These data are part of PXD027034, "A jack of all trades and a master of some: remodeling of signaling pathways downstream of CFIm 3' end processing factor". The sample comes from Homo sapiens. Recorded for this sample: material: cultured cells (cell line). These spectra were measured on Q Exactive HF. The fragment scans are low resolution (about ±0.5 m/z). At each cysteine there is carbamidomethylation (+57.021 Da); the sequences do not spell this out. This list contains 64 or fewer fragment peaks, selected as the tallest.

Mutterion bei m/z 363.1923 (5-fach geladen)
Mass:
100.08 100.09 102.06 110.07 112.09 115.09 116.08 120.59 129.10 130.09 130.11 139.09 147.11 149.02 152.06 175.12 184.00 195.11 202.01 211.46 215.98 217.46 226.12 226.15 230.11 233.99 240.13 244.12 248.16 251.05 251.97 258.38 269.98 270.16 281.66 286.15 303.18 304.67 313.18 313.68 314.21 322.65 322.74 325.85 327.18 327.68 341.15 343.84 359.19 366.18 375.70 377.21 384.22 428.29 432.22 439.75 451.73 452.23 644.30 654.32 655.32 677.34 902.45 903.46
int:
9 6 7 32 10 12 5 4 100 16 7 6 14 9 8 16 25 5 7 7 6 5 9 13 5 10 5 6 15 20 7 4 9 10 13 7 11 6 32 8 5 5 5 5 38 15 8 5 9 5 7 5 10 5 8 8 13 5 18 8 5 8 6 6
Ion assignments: none
ID: none found
Measured neutral mass: 1810.925 Da